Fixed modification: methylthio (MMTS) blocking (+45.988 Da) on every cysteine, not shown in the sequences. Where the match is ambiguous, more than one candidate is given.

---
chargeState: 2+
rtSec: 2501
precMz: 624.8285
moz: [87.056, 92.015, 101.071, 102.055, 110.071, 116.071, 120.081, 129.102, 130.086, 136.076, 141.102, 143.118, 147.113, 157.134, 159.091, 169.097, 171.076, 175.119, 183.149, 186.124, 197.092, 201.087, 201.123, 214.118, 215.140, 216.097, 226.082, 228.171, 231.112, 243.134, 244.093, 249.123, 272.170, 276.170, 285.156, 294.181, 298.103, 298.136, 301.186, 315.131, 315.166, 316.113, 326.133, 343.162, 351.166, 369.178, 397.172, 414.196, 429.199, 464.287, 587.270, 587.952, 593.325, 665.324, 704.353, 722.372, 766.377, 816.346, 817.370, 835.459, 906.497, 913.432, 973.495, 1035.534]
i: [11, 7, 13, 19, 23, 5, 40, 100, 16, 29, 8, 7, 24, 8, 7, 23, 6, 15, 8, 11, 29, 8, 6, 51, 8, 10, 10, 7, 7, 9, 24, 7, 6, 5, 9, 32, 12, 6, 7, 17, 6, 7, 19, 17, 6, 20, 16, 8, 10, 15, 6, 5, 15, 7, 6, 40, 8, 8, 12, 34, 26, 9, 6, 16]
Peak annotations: N immonium at 87.056 | E immonium at 102.055 | F immonium at 120.081 | y1-H2O at 129.102 | y1-NH3 at 130.086 | y1 at 147.113 | a2 at 186.124 | b2-NH3 at 197.092 | int EA at 201.087 | b2 at 214.118 | int IE-CO at 215.140 | int NE-CO at 216.097 | int NE-H2O at 226.082 | int IE at 243.134 | int NE at 244.093 | y2-H2O at 276.170 | y2 at 294.181 | int EEG-H2O at 298.103 | int NEA at 315.131 | a3 at 315.166 | int EEG at 316.113 | b3-NH3 at 326.133 | b3 at 343.162 | b4-NH3 at 397.172 | b4 at 414.196 | int IEEG at 429.199 | y4 at 464.287 | y5 at 593.325 | y6-H2O at 704.353 | y6 at 722.372 | y7 at 835.459 | y8 at 906.497 | y9 at 1035.534
Putative IDs: {"VNEAIEEGIFK": "99%"}
Chemical formula: C56H89N13O19 | Intensity explained: 69% | Backbone bonds with an ion: 8 of 10 | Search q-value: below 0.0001

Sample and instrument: Organism of origin: Diaphorina citri. Protease for the digest: trypsin. The experiment used Q Exactive as its mass spectrometer.